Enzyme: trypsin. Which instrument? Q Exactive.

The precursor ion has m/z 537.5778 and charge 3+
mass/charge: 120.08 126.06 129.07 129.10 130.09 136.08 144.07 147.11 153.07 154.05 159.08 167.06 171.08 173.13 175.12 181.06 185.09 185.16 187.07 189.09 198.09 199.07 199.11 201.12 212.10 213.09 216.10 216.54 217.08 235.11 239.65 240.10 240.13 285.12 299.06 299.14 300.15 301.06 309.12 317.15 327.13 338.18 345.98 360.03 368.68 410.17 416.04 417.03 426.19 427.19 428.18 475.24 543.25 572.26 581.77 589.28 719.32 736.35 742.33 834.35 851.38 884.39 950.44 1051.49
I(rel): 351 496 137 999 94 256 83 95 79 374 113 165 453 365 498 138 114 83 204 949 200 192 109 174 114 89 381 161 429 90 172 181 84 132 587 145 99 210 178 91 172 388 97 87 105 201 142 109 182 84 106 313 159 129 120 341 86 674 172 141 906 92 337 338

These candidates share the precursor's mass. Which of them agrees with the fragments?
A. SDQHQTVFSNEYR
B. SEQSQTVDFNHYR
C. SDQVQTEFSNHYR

B.

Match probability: 99%
Identified fragments: imm. F (120.08); imm. Y (136.08); int. TV-CO (173.13); y1 (175.12); a2 (189.09); int. QS-H2O (198.09); b2-H2O (199.07); int. TV (201.12); int. QS (216.10); b2 (217.08); a3 (317.15); b3-H2O (327.13); y2 (338.18); y5 2+ (368.68); y6 2+ (426.19); y3 (475.24); y4-NH3 (572.26); y9-NH3 2+ (581.77); y4 (589.28); y5-NH3 (719.32); y5 (736.35); y6-NH3 (834.35); y6 (851.38); y7 (950.44); y8 (1051.49)